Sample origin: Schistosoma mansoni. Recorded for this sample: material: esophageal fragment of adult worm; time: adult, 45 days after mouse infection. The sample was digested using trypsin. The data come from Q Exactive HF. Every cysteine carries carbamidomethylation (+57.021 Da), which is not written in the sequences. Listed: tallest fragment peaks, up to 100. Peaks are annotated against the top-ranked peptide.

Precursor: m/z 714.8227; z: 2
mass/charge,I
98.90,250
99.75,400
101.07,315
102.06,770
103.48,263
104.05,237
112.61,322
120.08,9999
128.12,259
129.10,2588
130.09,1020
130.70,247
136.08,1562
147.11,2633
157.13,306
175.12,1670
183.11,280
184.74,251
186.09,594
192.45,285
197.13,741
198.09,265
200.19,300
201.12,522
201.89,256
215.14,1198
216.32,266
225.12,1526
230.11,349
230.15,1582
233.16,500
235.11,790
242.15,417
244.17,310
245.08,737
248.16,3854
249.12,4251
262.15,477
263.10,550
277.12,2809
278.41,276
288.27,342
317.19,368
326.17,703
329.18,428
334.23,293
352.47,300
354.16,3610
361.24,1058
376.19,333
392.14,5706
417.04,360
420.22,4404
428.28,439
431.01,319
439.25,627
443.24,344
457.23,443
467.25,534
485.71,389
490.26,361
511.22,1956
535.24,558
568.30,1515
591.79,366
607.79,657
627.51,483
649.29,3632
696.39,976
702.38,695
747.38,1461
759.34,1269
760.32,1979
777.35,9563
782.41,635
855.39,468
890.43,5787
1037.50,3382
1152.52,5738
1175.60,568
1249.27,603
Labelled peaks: imm. Q 101.07; imm. E 102.06; imm. F 120.08; y1 175.12; int(DF-CO) 235.11; int(IQ) 242.15; int(ED) 245.08; a2 249.12; y2 262.15; int(DF) 263.10; b2 277.12; int(DFI) 376.19; b3 392.14; y4 420.22; y5 535.24; y6 649.29; y7-H2O 759.34; y7-NH3 760.32; y7 777.35; y8 890.43; y9 1037.50; y10 1152.52
What it could be:
#1 FEDFIQNDGTSR (0.99)
Modifications: none
Chemical formula: C61H89N17O23
Error: -0.6 ppm
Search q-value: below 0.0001
Protein: SB domain-containing protein (A0A5K4FBD2)
Position in protein: 39-50
Measured neutral mass: 1427.631 Da